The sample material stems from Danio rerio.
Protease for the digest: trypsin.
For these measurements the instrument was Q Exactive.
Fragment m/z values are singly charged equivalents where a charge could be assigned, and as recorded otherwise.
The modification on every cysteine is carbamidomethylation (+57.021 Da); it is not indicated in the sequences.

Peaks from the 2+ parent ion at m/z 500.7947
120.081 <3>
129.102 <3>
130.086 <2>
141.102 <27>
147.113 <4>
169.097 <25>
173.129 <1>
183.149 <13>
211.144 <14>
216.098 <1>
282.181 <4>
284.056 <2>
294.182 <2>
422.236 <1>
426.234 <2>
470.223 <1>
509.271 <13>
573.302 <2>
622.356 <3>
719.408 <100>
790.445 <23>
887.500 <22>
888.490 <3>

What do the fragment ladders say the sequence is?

Precursor m/z = 500.7947, charge = 2+, neutral mass = 999.575 Da.

y ions: C-terminus first, starting mass water plus a proton (19.018):
y1 147.113: +128.095 = K
y2 294.182: +147.069 = F
y3 422.236: +128.054 = Q
y4 509.271: +87.035 = S
y5 622.356: +113.085 = L/I
y6 719.408: +97.052 = P
y7 790.445: +71.037 = A
y8 887.500: +97.055 = P
Spacing between the final y ion and MH+: 113.08 = L/I

Beginning at a proton (1.007), read the b ions from the N-terminus:
b2 211.144: +210.137 = tentatively L/I + P, order unknown
b3 282.181: +71.037 = A

The peptide matched here is IPAPISQFK; its mass is calculated as 999.575 Da. The masses do not tell L from I, so that choice is not read from the ladders.

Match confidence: confident
Fragment annotation: Imm-F = 120.08, y1-H2O = 129.10, y1-NH3 = 130.09, internal-PA-CO = 141.10, y1 = 147.11, internal-PA = 169.10, a2 = 183.15, b2 = 211.14, internal-SQ = 216.10, b3 = 282.18, y2 = 294.18, y3 = 422.24, internal-PISQ = 426.23, y4 = 509.27, internal-PISQF = 573.30, y5 = 622.36, y6 = 719.41, y7 = 790.45, y8 = 887.50